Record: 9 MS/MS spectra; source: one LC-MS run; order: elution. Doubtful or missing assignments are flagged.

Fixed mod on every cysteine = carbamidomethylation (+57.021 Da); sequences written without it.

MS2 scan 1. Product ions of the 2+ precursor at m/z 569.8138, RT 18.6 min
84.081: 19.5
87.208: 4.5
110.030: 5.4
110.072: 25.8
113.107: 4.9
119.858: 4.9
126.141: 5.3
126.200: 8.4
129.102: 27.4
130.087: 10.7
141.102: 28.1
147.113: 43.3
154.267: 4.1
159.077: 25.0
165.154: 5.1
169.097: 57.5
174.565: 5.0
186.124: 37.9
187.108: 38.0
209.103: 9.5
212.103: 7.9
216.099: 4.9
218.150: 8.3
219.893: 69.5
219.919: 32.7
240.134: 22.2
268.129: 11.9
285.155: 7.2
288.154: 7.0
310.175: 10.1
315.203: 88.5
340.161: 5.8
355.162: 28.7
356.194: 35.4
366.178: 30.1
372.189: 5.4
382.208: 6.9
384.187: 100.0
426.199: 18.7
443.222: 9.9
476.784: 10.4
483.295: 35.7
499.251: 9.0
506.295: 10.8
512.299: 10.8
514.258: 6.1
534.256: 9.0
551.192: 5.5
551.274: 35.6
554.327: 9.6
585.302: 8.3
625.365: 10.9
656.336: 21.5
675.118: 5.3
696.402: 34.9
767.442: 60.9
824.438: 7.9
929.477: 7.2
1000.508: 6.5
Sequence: not identified

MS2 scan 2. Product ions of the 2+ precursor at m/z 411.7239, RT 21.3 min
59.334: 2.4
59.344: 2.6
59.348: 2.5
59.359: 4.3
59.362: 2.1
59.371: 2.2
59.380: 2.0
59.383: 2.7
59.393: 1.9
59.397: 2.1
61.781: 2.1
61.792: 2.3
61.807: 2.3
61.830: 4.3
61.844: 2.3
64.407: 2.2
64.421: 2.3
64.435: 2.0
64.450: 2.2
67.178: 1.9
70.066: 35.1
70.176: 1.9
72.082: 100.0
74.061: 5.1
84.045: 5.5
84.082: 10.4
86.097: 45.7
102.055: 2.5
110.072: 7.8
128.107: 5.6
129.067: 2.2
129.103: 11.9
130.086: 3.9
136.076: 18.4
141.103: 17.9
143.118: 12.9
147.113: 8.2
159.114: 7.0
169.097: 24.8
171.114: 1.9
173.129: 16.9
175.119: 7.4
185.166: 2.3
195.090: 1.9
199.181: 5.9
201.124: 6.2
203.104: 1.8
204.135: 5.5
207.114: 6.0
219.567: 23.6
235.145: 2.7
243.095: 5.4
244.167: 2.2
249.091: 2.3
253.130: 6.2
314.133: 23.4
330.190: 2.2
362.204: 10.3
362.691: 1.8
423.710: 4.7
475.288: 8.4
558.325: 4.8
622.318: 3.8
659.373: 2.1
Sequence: VTM(ox)LSAGK (moderate)
Identified fragments:
59.334: 2.4 ?
59.344: 2.6 ?
59.348: 2.5 ?
59.359: 4.3 ?
59.362: 2.1 ?
59.371: 2.2 ?
59.380: 2.0 ?
59.383: 2.7 ?
59.393: 1.9 ?
59.397: 2.1 ?
61.781: 2.1 ?
61.792: 2.3 ?
61.807: 2.3 ?
61.830: 4.3 ?
61.844: 2.3 ?
64.407: 2.2 ?
64.421: 2.3 ?
64.435: 2.0 ?
64.450: 2.2 ?
67.178: 1.9 ?
70.066: 35.1 ?
70.176: 1.9 ?
72.082: 100.0 immonium V
74.061: 5.1 immonium T
84.045: 5.5 ?
84.082: 10.4 immonium K-NH3
86.097: 45.7 immonium L/I
102.055: 2.5 ?
110.072: 7.8 ?
128.107: 5.6 ?
129.067: 2.2 ?
129.103: 11.9 y1-H2O
130.086: 3.9 y1-NH3
136.076: 18.4 ?
141.103: 17.9 ?
143.118: 12.9 ?
147.113: 8.2 y1
159.114: 7.0 ?
169.097: 24.8 ?
171.114: 1.9 ?
173.129: 16.9 a2
175.119: 7.4 ?
185.166: 2.3 ?
195.090: 1.9 ?
199.181: 5.9 ?
201.124: 6.2 b2
203.104: 1.8 ?
204.135: 5.5 y2
207.114: 6.0 ?
219.567: 23.6 ?
235.145: 2.7 ?
243.095: 5.4 ?
244.167: 2.2 ?
249.091: 2.3 ?
253.130: 6.2 ?
314.133: 23.4 ?
330.190: 2.2 ?
362.204: 10.3 y4
362.691: 1.8 ?
423.710: 4.7 ?
475.288: 8.4 y5
558.325: 4.8 y6-CH4SO
622.318: 3.8 y6
659.373: 2.1 y7-CH4SO

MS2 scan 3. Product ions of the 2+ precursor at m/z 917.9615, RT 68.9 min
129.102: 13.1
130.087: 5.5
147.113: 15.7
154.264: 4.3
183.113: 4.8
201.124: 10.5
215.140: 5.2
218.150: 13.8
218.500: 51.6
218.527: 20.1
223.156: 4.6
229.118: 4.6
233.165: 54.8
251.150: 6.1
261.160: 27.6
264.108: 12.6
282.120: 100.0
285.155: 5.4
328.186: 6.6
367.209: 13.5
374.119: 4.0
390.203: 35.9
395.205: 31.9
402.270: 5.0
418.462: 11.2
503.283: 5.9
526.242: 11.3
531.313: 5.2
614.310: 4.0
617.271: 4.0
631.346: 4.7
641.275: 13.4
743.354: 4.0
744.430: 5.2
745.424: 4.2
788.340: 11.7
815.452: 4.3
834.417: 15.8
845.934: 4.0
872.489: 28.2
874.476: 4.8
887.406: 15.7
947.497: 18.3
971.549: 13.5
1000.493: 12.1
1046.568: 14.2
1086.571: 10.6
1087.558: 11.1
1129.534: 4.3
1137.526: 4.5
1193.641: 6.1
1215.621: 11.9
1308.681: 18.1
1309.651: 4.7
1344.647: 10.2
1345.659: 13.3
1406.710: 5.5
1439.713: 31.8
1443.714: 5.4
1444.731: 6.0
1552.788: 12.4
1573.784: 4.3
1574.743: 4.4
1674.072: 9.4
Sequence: SGHIMDFVISSEEAIAK isolated at M+1 (very strong)
Identified fragments:
129.102: 13.1 y1-H2O
130.087: 5.5 y1-NH3
147.113: 15.7 y1
154.264: 4.3 ?
183.113: 4.8 ?
201.124: 10.5 y2-NH3
215.140: 5.2 ?
218.150: 13.8 y2
218.500: 51.6 ?
218.527: 20.1 ?
223.156: 4.6 internal HI-CO
229.118: 4.6 ?
233.165: 54.8 ?
251.150: 6.1 internal HI
261.160: 27.6 ?
264.108: 12.6 b3-H2O
282.120: 100.0 b3
285.155: 5.4 ?
328.186: 6.6 ?
367.209: 13.5 a4
374.119: 4.0 ?
390.203: 35.9 ?
395.205: 31.9 b4
402.270: 5.0 y4
418.462: 11.2 ?
503.283: 5.9 ?
526.242: 11.3 b5
531.313: 5.2 y5
614.310: 4.0 ?
617.271: 4.0 ?
631.346: 4.7 ?
641.275: 13.4 b6
743.354: 4.0 ?
744.430: 5.2 ?
745.424: 4.2 ?
788.340: 11.7 b7
815.452: 4.3 ?
834.417: 15.8 y8
845.934: 4.0 ?
872.489: 28.2 ?
874.476: 4.8 ?
887.406: 15.7 b8
947.497: 18.3 y9
971.549: 13.5 ?
1000.493: 12.1 b9
1046.568: 14.2 y10
1086.571: 10.6 ?
1087.558: 11.1 ?
1129.534: 4.3 ?
1137.526: 4.5 ?
1193.641: 6.1 y11
1215.621: 11.9 ?
1308.681: 18.1 y12
1309.651: 4.7 ?
1344.647: 10.2 ?
1345.659: 13.3 ?
1406.710: 5.5 ?
1439.713: 31.8 y13
1443.714: 5.4 ?
1444.731: 6.0 ?
1552.788: 12.4 y14
1573.784: 4.3 ?
1574.743: 4.4 ?
1674.072: 9.4 ?

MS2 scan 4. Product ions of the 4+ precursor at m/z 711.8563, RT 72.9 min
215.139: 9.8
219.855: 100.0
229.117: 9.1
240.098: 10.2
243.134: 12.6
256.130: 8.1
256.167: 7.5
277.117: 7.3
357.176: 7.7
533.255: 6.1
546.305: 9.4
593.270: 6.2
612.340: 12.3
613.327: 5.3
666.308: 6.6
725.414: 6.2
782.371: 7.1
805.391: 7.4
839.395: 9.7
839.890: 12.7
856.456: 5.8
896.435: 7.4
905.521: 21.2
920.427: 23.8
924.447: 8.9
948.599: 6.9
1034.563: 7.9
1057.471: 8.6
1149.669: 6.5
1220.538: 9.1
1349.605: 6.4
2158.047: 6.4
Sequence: VEQIAAIAQELNTLEYHDCVSVNAR isolated at M+1 (moderate) or VEQIAAIAQELN(deam)TLEYHDCVSVNAR (very weak)
The extra dalton could be deamidation or an isotope peak.
Identified fragments (best match):
215.139: 9.8 ?
219.855: 100.0 ?
229.117: 9.1 b2
240.098: 10.2 ?
243.134: 12.6 ?
256.130: 8.1 ?
256.167: 7.5 internal IAA
277.117: 7.3 ?
357.176: 7.7 b3
533.255: 6.1 ?
546.305: 9.4 y5
593.270: 6.2 ?
612.340: 12.3 b6
613.327: 5.3 ?
666.308: 6.6 ?
725.414: 6.2 b7
782.371: 7.1 y13++
805.391: 7.4 y7
839.395: 9.7 y14++
839.890: 12.7 y14++ isotope
856.456: 5.8 ?
896.435: 7.4 ?
905.521: 21.2 ?
920.427: 23.8 y8
924.447: 8.9 ?
948.599: 6.9 ?
1034.563: 7.9 ?
1057.471: 8.6 y9
1149.669: 6.5 ?
1220.538: 9.1 y10
1349.605: 6.4 y11
2158.047: 6.4 ?

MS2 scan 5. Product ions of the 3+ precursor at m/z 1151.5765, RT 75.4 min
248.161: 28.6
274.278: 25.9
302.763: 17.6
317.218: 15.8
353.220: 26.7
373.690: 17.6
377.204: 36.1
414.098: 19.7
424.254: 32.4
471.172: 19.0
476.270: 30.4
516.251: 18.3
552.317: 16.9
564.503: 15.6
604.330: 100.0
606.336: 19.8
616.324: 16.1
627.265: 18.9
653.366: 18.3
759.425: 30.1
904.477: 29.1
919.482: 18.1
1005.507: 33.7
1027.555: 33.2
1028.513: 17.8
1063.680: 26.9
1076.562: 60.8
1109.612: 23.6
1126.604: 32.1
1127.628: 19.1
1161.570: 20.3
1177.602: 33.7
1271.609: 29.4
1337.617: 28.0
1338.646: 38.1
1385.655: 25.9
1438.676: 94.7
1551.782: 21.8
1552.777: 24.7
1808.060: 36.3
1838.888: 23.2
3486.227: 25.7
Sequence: NGIATLTINEVFPEDEGVITCTATNSVGAVETK isolated at M+2 (strong)
Identified fragments:
248.161: 28.6 y2
274.278: 25.9 ?
302.763: 17.6 ?
317.218: 15.8 ?
353.220: 26.7 ?
373.690: 17.6 ?
377.204: 36.1 y3
414.098: 19.7 ?
424.254: 32.4 ?
471.172: 19.0 internal PEDE
476.270: 30.4 y4
516.251: 18.3 ?
552.317: 16.9 b6-H2O
564.503: 15.6 ?
604.330: 100.0 y6
606.336: 19.8 ?
616.324: 16.1 ?
627.265: 18.9 internal PEDEGV
653.366: 18.3 b7-H2O
759.425: 30.1 ?
904.477: 29.1 y9
919.482: 18.1 ?
1005.507: 33.7 y10
1027.555: 33.2 b10
1028.513: 17.8 ?
1063.680: 26.9 ?
1076.562: 60.8 y11
1109.612: 23.6 ?
1126.604: 32.1 b11
1127.628: 19.1 ?
1161.570: 20.3 ?
1177.602: 33.7 y12
1271.609: 29.4 ?
1337.617: 28.0 y13
1338.646: 38.1 ?
1385.655: 25.9 ?
1438.676: 94.7 y14
1551.782: 21.8 y15
1552.777: 24.7 y15 isotope
1808.060: 36.3 ?
1838.888: 23.2 ?
3486.227: 25.7 ?

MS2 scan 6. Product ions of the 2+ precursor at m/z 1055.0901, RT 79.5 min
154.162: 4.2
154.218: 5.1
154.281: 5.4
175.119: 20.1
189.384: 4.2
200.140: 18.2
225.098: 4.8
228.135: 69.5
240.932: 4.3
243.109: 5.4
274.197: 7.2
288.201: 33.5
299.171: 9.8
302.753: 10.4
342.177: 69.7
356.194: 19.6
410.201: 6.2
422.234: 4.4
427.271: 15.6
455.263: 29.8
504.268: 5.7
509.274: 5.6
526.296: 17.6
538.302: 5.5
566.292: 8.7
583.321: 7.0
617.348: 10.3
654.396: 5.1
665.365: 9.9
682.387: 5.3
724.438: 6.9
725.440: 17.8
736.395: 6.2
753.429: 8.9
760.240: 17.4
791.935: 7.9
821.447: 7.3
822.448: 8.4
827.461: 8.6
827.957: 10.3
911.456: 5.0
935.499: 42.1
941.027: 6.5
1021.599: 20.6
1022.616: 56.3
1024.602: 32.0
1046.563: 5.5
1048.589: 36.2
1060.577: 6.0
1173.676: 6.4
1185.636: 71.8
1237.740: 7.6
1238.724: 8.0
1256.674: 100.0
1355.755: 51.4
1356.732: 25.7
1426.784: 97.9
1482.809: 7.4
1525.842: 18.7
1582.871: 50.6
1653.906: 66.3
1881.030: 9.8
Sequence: VQNIAGVAVAHINGFISELR isolated at M+1 (very strong)
Identified fragments:
154.162: 4.2 ?
154.218: 5.1 ?
154.281: 5.4 ?
175.119: 20.1 y1
189.384: 4.2 ?
200.140: 18.2 a2
225.098: 4.8 ?
228.135: 69.5 b2
240.932: 4.3 ?
243.109: 5.4 internal QN
274.197: 7.2 ?
288.201: 33.5 y2
299.171: 9.8 internal NIA
302.753: 10.4 ?
342.177: 69.7 b3
356.194: 19.6 internal QNI
410.201: 6.2 ?
422.234: 4.4 ?
427.271: 15.6 ?
455.263: 29.8 b4
504.268: 5.7 y4
509.274: 5.6 b5-NH3
526.296: 17.6 b5
538.302: 5.5 ?
566.292: 8.7 b6-NH3
583.321: 7.0 b6
617.348: 10.3 ?
654.396: 5.1 a7
665.365: 9.9 b7-NH3
682.387: 5.3 b7
724.438: 6.9 ?
725.440: 17.8 ?
736.395: 6.2 b8-NH3
753.429: 8.9 b8
760.240: 17.4 ?
791.935: 7.9 y15++
821.447: 7.3 y7
822.448: 8.4 y7 isotope
827.461: 8.6 y16++
827.957: 10.3 y16++ isotope
911.456: 5.0 ?
935.499: 42.1 y8
941.027: 6.5 y18++
1021.599: 20.6 ?
1022.616: 56.3 ?
1024.602: 32.0 ?
1046.563: 5.5 ?
1048.589: 36.2 y9
1060.577: 6.0 b11
1173.676: 6.4 b12
1185.636: 71.8 y10
1237.740: 7.6 ?
1238.724: 8.0 ?
1256.674: 100.0 y11
1355.755: 51.4 y12
1356.732: 25.7 ?
1426.784: 97.9 y13
1482.809: 7.4 ?
1525.842: 18.7 y14
1582.871: 50.6 y15
1653.906: 66.3 y16
1881.030: 9.8 y18

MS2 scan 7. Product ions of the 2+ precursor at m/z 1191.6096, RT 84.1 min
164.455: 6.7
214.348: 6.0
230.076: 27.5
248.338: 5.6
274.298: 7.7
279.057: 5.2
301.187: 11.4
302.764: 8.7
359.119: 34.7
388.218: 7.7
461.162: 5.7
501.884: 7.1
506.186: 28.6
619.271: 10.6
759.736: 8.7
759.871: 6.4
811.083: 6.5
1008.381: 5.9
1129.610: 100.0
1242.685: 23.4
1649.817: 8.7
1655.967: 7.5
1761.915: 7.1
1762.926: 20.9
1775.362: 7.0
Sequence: DNEFIYNEIIPELSTLTSPGK isolated at M+2 (strong)
Identified fragments:
164.455: 6.7 ?
214.348: 6.0 ?
230.076: 27.5 b2
248.338: 5.6 ?
274.298: 7.7 ?
279.057: 5.2 ?
301.187: 11.4 y3
302.764: 8.7 ?
359.119: 34.7 b3
388.218: 7.7 y4
461.162: 5.7 ?
501.884: 7.1 ?
506.186: 28.6 b4
619.271: 10.6 b5
759.736: 8.7 ?
759.871: 6.4 ?
811.083: 6.5 ?
1008.381: 5.9 b8-NH3
1129.610: 100.0 y11
1242.685: 23.4 y12
1649.817: 8.7 ?
1655.967: 7.5 ?
1761.915: 7.1 y16
1762.926: 20.9 y16 isotope
1775.362: 7.0 ?

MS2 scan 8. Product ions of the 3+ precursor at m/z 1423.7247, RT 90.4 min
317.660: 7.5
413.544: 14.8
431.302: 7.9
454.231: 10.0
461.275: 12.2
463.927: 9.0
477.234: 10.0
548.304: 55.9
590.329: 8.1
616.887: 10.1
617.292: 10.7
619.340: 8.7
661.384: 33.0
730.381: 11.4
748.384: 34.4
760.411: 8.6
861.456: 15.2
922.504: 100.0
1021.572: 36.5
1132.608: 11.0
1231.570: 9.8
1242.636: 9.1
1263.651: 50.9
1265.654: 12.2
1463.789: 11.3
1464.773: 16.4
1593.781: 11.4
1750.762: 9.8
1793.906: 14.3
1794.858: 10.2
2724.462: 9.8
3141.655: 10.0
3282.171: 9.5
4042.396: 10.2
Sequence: IEAYLSAISCPNAEVANQISEIVNSETVNQVGGFISSNLK isolated at M+3 (moderate)
Identified fragments:
317.660: 7.5 ?
413.544: 14.8 ?
431.302: 7.9 ?
454.231: 10.0 ?
461.275: 12.2 y4
463.927: 9.0 ?
477.234: 10.0 b4
548.304: 55.9 y5
590.329: 8.1 b5
616.887: 10.1 ?
617.292: 10.7 ?
619.340: 8.7 ?
661.384: 33.0 y6
730.381: 11.4 b7-H2O
748.384: 34.4 b7
760.411: 8.6 ?
861.456: 15.2 b8
922.504: 100.0 y9
1021.572: 36.5 y10
1132.608: 11.0 y11-NH3
1231.570: 9.8 ?
1242.636: 9.1 ?
1263.651: 50.9 y12
1265.654: 12.2 ?
1463.789: 11.3 y14
1464.773: 16.4 ?
1593.781: 11.4 ?
1750.762: 9.8 ?
1793.906: 14.3 y17
1794.858: 10.2 ?
2724.462: 9.8 ?
3141.655: 10.0 ?
3282.171: 9.5 ?
4042.396: 10.2 ?

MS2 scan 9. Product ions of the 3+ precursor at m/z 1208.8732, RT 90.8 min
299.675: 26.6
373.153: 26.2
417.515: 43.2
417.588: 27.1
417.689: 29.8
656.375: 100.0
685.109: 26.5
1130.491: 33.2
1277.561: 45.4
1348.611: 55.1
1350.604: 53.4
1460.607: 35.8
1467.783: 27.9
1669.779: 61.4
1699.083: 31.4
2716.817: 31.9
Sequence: EWGNCCEPEEVSTLQTLLQAFDDEDPELAAR isolated at M+2 (weak)
Identified fragments:
299.675: 26.6 ?
373.153: 26.2 b3
417.515: 43.2 ?
417.588: 27.1 ?
417.689: 29.8 ?
656.375: 100.0 y6
685.109: 26.5 ?
1130.491: 33.2 y10
1277.561: 45.4 y11
1348.611: 55.1 y12
1350.604: 53.4 ?
1460.607: 35.8 ?
1467.783: 27.9 ?
1669.779: 61.4 ?
1699.083: 31.4 ?
2716.817: 31.9 ?

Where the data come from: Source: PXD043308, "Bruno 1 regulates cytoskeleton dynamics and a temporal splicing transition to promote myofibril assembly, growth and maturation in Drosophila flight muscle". The biological source of the sample is Drosophila melanogaster. Sample conditions: material: flight muscle. The digest was prepared with trypsin. Fragmentation by HCD; spectra measured on Q Exactive HF.